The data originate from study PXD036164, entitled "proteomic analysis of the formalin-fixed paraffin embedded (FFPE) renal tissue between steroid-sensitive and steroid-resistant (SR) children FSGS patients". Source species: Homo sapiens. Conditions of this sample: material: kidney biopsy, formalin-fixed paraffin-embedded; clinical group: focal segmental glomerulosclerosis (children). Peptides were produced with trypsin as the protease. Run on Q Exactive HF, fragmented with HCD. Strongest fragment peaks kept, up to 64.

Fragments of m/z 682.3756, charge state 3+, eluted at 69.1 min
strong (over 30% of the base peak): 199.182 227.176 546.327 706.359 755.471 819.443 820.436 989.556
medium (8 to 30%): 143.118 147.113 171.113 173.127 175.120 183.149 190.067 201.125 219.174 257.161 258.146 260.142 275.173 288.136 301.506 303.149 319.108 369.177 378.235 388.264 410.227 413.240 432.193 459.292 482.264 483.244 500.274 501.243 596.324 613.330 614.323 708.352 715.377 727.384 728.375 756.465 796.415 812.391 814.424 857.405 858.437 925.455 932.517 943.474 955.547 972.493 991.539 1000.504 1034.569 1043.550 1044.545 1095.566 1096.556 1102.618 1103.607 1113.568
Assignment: ILADSINSEIGILC(+57.02)SALQK, 99%
Mods: carbamidomethylation on C14 | Matched intensity: 62% | Bond coverage: 13 of 18 | Protein's organism: Homo sapiens | Order not shown by the fragments: A3-D4, I6-S8, A16-L17
Ion assignments: 706.359 y6, 819.443 y7, 989.556 y9, 199.182 a2, 546.327 y5, 227.176 b2, 943.474 b9, 932.517 y8, 258.146 y2-NH3, 1102.618 y10, 1113.568 b11, 147.113 y1, 143.118 internal IG-CO, 275.173 y2, 459.292 y4, 500.274 b5, 410.227 y7++, 925.455 b9-H2O, 482.264 b5-H2O, 171.113 internal IG, 432.193 internal LC(+57.02)SA, 319.108 internal C(+57.02)SA, 814.424 b8, 796.415 b8-H2O, 257.161 y2-H2O, 1095.566 b11-H2O, 1096.556 b11-NH3, 173.127 internal SI-CO, 201.125 internal SI, 413.240 b4